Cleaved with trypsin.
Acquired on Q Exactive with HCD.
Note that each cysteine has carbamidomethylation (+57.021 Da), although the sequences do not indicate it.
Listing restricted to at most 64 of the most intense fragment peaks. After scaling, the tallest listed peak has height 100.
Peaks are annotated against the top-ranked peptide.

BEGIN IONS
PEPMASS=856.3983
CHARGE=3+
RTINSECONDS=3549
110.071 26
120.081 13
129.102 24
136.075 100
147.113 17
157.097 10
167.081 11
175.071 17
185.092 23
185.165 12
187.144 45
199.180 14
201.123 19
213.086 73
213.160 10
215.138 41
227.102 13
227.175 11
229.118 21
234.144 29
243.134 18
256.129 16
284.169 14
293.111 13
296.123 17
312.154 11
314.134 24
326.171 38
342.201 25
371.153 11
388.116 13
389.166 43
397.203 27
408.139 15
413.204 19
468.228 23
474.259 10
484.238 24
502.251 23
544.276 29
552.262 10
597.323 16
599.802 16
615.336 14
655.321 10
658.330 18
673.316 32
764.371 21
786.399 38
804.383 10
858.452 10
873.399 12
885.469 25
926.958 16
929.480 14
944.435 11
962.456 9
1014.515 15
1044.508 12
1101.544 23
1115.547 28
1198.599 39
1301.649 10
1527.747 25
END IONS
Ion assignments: 147.113 (y1); 234.144 (y2); 397.203 (y3); 544.276 (y4); 673.316 (y5); 786.399 (y6); 885.469 (y7); 1014.515 (y8); 1101.544 (y9); 1198.599 (y10); 599.802 (y10^2); 215.138 (b2); 804.383 (b7); 962.456 (b9); 129.102 (y1-18); 873.399 (b8-18); 944.435 (b9-18); 187.144 (a2); 296.123 (internal-PSE-18); 314.134 (internal-PSE); 342.201 (internal-EVI); 408.139 (internal-YED); 413.204 (internal-PSEV); 120.081 (imm F); 136.075 (imm Y)
Candidate sequences:
  TLIEEM(+15.99)ASAYEDPSEVIEFYSK (prob. 99%)
Modified residues: oxidation on M6 | Molecular formula: C114H171N23O42S | Calculated monoisotopic mass: 2566.1673 Da | Intensity explained: 48% | Bonds covered: 13 of 21 | Measured neutral mass: 2566.173 Da | Order not shown by the fragments: T1-L2, I3-A7, S8-A9, Y10-D12